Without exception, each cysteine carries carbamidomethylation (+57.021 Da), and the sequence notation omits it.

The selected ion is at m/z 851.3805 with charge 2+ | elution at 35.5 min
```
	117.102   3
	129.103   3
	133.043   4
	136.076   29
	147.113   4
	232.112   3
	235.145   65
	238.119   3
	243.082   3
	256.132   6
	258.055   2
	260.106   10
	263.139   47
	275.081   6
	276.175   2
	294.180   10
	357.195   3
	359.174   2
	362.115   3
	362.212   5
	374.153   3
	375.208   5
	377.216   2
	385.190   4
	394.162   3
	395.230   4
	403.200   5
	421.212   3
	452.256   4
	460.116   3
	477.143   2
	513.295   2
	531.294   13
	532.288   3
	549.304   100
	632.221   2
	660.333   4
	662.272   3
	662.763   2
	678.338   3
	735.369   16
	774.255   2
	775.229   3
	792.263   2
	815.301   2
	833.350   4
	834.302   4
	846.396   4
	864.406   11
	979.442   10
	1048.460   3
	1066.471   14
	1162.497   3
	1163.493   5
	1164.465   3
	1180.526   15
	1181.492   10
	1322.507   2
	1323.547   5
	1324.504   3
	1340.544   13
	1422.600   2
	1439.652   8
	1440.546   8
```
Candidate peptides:
  YVVCNSDEGEPGTFK: 99%
Mods: only the fixed ones | Chemical formula: C73H108N18O27S | Intensity explained: 82% | Backbone bonds with an ion: 13 of 14 | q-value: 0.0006 | Neutral mass: 1700.746 Da | Order not fixed by the main ion series: Y1-V2
Peak identities: 129.103 y1-H2O, 133.043 C(cam) immonium, 136.076 Y immonium, 147.113 y1, 232.112 internal-VC-CO, 235.145 a2, 238.119 internal-PGT-H2O, 256.132 internal-PGT, 260.106 internal-VC, 263.139 b2, 275.081 internal-CN, 294.180 y2, 359.174 internal-VVC, 362.115 internal-CNS, 362.212 b3, 374.153 internal-VCN, 377.216 y3-H2O, 395.230 y3, 403.200 internal-PGTF, 452.256 y4, 477.143 internal-CNSD, 531.294 y5-H2O, 549.304 y5, 660.333 y6-H2O, 662.272 y12-NH3++, 678.338 y6, 735.369 y7, 846.396 y8-H2O, 864.406 y8, 979.442 y9, 1048.460 y10-H2O, 1066.471 y10, 1162.497 y11-H2O, 1163.493 y11-NH3, 1180.526 y11, 1340.544 y12, 1422.600 y13-NH3

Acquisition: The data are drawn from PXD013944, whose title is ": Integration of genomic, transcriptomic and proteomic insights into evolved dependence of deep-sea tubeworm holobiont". Experimental condition: organism: Paraescarpia echinospica with endosymbiont; material: trophosome; setting: deep-sea cold seep. Protease for the digest: trypsin. Data acquired on LTQ Orbitrap.